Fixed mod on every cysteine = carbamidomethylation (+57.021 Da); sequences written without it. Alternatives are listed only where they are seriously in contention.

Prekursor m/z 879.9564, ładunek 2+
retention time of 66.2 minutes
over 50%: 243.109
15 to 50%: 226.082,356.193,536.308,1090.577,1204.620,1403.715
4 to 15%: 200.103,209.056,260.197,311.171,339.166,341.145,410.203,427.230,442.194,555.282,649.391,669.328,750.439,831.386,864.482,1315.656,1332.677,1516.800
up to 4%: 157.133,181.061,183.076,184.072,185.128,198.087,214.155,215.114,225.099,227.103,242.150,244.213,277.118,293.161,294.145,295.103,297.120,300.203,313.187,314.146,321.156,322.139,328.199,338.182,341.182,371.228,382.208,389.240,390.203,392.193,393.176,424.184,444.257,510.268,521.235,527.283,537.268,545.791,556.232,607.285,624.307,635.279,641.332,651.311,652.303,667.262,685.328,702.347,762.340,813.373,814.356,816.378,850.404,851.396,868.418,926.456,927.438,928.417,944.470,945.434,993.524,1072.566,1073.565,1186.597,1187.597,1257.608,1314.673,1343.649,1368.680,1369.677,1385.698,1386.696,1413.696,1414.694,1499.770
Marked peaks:
mz,ion
260.197,y2+
389.240,y3+
536.308,y4+
649.391,y5+
750.439,y6+
864.482,y7+
993.524,y8+
1090.577,y9+
545.791,y9++
1204.620,y10+
1332.677,y11+
1403.715,y12+
1516.800,y13+
243.109,b2+
356.193,b3+
427.230,b4+
555.282,b5+
669.328,b6+
371.228,y3-H2O+
1072.566,y9-H2O+
1187.597,y10-NH3+
1314.673,y11-H2O+
1315.656,y11-NH3+
1385.698,y12-H2O+
1386.696,y12-NH3+
1499.770,y13-NH3+
225.099,b2-H2O+
226.082,b2-NH3+
338.182,b3-H2O+
339.166,b3-NH3+
410.203,b4-NH3+
652.303,b6-NH3+
215.114,a2+
328.199,a3+
641.332,a6+
157.133,internal IA-CO
185.128,internal IA
200.103,internal AQ
214.155,internal QI-CO
227.103,internal PE
242.150,internal QI
277.118,internal FE
313.187,internal QIA
314.146,internal AQN
341.145,internal NPE
390.203,internal IFE
442.194,internal PENT
702.347,internal PENTIF
1073.565,y9-H2O+ iso1
Ranked matches:
#1 NQIAQNPENTIFEIK | 99%
Mods: none; Molecular formula: C77H123N21O26; Monoisotopic mass: 1757.8948 Da; Error: +2.0 ppm; Intensity explained: 80%; Cleavages seen: 12 of 14; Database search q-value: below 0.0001; Protein: Endoplasmic reticulum chaperone BIP (EHI_199590, C4M770); Residues: 82-96

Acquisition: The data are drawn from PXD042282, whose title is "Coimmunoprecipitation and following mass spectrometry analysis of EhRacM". This sample is of Entamoeba histolytica HM-1:IMSS origin. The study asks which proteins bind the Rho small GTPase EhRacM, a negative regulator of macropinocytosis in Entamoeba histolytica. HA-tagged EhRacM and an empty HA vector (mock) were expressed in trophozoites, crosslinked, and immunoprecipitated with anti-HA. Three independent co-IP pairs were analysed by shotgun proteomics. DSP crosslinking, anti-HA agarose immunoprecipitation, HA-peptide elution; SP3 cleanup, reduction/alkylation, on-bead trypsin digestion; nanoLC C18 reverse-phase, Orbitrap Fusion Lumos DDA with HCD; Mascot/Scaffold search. The sample: strain: HM-1:IMSS; material: trophozoites; genotype: empty vector (pEhEx-HA mock); treatment: DSP crosslinking; medium: BIS medium; extract: anti-HA co-immunoprecipitation eluate. The peptides come from proteins digested with trypsin. Data were collected on Orbitrap Fusion Lumos.